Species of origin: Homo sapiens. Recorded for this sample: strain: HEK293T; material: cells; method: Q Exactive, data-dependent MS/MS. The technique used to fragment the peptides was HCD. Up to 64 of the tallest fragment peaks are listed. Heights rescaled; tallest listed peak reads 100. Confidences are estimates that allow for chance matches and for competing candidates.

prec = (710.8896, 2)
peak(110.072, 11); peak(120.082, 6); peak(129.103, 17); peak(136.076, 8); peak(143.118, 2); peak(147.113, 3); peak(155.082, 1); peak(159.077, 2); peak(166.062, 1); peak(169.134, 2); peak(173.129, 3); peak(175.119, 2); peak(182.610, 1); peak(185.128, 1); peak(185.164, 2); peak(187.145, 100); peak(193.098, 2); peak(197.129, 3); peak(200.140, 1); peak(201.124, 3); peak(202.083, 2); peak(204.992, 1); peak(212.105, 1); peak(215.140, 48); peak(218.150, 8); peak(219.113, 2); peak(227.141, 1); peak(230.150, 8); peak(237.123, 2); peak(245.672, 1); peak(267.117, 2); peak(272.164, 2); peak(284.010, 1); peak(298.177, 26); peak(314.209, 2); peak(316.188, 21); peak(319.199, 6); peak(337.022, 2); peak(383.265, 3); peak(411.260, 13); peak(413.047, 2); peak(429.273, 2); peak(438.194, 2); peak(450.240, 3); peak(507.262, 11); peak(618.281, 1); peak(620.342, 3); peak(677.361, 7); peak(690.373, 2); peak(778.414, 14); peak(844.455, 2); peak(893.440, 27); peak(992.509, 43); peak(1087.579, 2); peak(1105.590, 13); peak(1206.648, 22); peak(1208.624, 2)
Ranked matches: {"TLTLVDTGIGMTKA": "low, 50%", "TLTIVDTGIGMTKA": "low, 50%"}
The I/L forms fit the peaks equally well.
Neutral mass: 1419.765 Da
Ions assigned, taking the likeliest candidate:
218.150,y2
319.199,y3
450.240,y4
507.262,y5
620.342,y6
677.361,y7
778.414,y8
893.440,y9
992.509,y10
1105.590,y11
1206.648,y12
215.140,b2
316.188,b3
429.273,b4
200.140,y2-18
201.124,y2-17
1087.579,y11-18
197.129,b2-18
298.177,b3-18
411.260,b4-18
187.145,a2
159.077,TG internal
230.150,TK internal
314.209,TLV internal